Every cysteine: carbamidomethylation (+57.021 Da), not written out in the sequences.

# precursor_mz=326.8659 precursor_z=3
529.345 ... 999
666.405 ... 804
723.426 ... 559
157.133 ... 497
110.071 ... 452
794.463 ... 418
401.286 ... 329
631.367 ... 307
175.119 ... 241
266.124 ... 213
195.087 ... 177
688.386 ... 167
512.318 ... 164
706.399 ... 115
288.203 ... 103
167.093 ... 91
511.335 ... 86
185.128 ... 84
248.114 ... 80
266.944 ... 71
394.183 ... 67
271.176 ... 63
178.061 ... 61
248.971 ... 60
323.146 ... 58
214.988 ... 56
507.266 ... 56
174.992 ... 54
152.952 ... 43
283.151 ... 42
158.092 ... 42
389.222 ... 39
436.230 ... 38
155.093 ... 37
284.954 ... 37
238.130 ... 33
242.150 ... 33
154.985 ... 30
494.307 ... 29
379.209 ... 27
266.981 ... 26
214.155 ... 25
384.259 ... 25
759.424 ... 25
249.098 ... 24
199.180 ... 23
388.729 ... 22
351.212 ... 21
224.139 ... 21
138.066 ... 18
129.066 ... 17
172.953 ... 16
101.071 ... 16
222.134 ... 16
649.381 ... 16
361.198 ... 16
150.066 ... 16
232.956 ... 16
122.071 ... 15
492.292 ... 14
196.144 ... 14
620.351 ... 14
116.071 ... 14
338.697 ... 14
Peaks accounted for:
- y_1, 175.12
- y_2, 288.20
- y_3, 401.29
- y_4, 529.35
- y_5, 666.41
- y_6, 723.43
- y_7, 794.46
- b_2, 185.13
- y_1-NH3, 158.09
- y_2-NH3, 271.18
- y_3-NH3, 384.26
- y_4-H2O, 511.34
- y_4-NH3, 512.32
- y_5-NH3, 649.38
- y_6-NH3, 706.40
- y_7-NH3 2+, 389.22
- a_2, 157.13
- internal AG, 129.07
- internal GH-CO, 167.09
- internal GH, 195.09
- internal QL-CO, 214.16
- internal HQ-CO, 238.13
- internal QL, 242.15
- internal HQ, 266.12
- internal GHQ, 323.15
- internal HQL, 379.21
- internal AGHQ, 394.18
- internal GHQL, 436.23
- internal HQLI, 492.29
- immonium Q, 101.07
- immonium H, 110.07
Call: ALAGHQLIR
Certainty: 0.99
Lower-ranked matches: none close
Modifications: none
Cleavages seen: 7 of 8
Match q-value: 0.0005
Protein match: DNA-dependent protein kinase catalytic subunit (PRKDC, P78527)
Location: 28-36
Species: Homo sapiens
Order not shown by the fragments: A1-L2

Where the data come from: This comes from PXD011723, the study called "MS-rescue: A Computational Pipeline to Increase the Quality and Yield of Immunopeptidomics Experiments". The sample derives from Homo sapiens. Experimental condition: strain: Jurkat; material: cells; health: T-cell acute lymphoblastic leukemia; treatment: lysis with Triton X-100; dose: 0.113% (w/v); detergent concentration: high relative to critical micelle concentration; extract: HLA class I immunoprecipitation (W6/32); fraction: pooled odd fractions. No protease digestion was performed before the peptides were measured. The mass spectrometer was Orbitrap Fusion Lumos.